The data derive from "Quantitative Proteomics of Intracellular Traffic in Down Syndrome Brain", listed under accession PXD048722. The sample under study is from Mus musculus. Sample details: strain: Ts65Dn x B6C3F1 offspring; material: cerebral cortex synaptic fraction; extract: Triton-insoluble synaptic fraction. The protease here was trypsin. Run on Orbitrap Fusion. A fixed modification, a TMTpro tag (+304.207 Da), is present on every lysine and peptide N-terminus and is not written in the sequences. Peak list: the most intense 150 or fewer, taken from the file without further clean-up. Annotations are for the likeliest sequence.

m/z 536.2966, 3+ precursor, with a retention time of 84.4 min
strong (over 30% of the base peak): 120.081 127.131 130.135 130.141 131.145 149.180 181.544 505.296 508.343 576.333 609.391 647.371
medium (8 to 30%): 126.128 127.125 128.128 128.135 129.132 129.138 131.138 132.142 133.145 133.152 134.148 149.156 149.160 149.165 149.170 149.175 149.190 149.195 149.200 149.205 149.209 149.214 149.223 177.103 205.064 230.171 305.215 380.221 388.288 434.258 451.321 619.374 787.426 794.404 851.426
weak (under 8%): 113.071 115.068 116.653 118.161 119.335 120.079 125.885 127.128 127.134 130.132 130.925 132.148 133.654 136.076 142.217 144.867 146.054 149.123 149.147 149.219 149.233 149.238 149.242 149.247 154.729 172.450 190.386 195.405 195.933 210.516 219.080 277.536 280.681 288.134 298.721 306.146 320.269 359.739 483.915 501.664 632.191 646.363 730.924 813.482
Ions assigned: y1 at 451.321, y2 at 508.343, y3 at 609.391, y5 at 813.482, b1 at 434.258, b2 at 505.296, b3 at 576.333, b4 at 647.371, b5 at 794.404, b6 at 851.426, b6-CH4SO at 787.426, a4 at 619.374, internal M(+15.99)G at 205.064, internal AM(+15.99) at 219.080, internal GFT-H2O at 288.134, internal GFT at 306.146, imm(F) at 120.081, whole tag at 305.215, tag reporter at 126.128, tag reporter at 127.125, tag reporter at 127.128, tag reporter at 127.131, tag reporter at 127.134, tag reporter at 128.128, tag reporter at 128.135, tag reporter at 129.132, tag reporter at 129.138, tag reporter at 130.132, tag reporter at 130.135, tag reporter at 130.141, tag reporter at 131.138, tag reporter at 131.145, tag reporter at 132.142, tag reporter at 132.148, tag reporter at 133.145, tag reporter at 133.152, tag reporter at 134.148
Likeliest peptide: EAAAM(+15.99)GFTGK [confident]
Mods: oxidation on M5
Theoretical neutral mass: 1605.8682 Da
Precursor mass error: -0.1 ppm
Explained intensity: 64%
Cleavages seen: 9 of 9
Measured neutral mass: 1605.868 Da
Stretches of unproven order: none